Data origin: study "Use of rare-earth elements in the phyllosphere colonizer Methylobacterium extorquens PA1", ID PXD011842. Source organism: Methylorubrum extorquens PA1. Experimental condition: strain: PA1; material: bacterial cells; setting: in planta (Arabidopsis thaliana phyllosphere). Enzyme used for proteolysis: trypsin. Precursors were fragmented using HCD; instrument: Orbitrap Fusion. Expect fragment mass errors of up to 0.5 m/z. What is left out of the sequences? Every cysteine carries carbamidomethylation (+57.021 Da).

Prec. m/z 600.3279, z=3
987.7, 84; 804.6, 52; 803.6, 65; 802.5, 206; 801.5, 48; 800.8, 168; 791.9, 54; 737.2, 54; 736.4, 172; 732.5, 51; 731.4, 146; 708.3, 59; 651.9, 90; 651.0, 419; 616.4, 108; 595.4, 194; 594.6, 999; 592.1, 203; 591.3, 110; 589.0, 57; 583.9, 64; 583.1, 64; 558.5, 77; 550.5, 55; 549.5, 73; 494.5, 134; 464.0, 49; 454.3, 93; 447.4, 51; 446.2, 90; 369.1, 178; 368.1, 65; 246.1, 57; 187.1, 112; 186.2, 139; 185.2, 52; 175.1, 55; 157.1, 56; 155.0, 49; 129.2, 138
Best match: QAEGILAEGKADAVSLAR (99%)
Chemical formula: C76H131N23O27 | Mass error: +1.9 ppm | Precursor neutral mass: 1797.962 Da | Order not shown by the fragments: Q1-A2, G4-I5, L6-E8, G9-K10, A13-V14, S15-L16
Ion assignments:
ion	m/z
y1-H2O+	157.1
y1+	175.1
y2+	246.1
b4-H2O+	368.1
b4-NH3+	369.1
y4+	446.2
y10++	494.5
b12++	592.1
y6+	616.4
y13++	651.0
y7+	731.4
y7+ 13C	732.5
y15++	736.4
y16++	800.8
y8+	802.5
y8+ 13C	803.6
y10+	987.7